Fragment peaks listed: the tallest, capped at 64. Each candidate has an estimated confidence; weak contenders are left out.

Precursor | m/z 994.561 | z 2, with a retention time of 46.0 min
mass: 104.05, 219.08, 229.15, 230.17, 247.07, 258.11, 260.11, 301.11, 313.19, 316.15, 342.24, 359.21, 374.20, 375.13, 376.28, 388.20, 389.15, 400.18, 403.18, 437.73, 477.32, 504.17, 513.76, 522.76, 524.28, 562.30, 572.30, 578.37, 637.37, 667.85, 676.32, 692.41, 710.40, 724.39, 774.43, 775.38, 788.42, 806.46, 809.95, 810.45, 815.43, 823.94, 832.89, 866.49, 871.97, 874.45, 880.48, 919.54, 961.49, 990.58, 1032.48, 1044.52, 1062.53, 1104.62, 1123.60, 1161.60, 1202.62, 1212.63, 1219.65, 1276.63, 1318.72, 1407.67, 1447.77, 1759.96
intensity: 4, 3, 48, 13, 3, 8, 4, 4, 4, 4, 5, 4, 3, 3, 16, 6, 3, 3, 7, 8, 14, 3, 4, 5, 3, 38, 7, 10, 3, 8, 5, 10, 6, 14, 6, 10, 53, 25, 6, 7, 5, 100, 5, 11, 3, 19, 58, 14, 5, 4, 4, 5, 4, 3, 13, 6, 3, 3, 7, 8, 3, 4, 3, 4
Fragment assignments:
229.15	y(2) +PL
342.24	y(3) +L
359.21	b(1) +(tmt)-E
1123.60	b(5)
667.85	b(7)++ +PN
1447.77	b(8) +L
724.39	b(8)++
788.42	b(9)++ +Q
823.94	b(10)++ +A
1759.96	b(11) +L
880.48	b(11)++
806.46	y(12)-H2O++
815.43	b(10)-NH3++
871.97	b(11)-NH3++
313.19	LQA internal
524.28	PNLQA internal
637.37	PNLQAL internal
230.17	intact tag
Candidates, best first:
* (tmt)-EYEK(tmt)DPNLQALPL (99%)
Chemical formula: C85[13C]8H148N18[15N]2O27; Calculated mass: 1987.1032 Da; Matched intensity: 53%; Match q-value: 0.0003; Protein match: Formate dehydrogenase accessory protein FdhE (fdhE, A0A6P1ZDB5); Residues: 269-281; Protein's organism: Oceanidesulfovibrio marinus; Cleavage: one end was not made by the enzyme; Order not shown by the fragments: Y2-D5, P6-N7, P12-L13

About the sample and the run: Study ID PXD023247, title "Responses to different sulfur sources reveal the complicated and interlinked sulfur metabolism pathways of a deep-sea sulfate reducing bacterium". Taxonomy: Oceanidesulfovibrio marinus. Conditions of this sample: run type: fraction series; strain: CS1; material: cells. The protein sample was treated with trypsin for digestion. The peptide ions were fragmented by HCD; the mass spectrometer was Q Exactive Plus.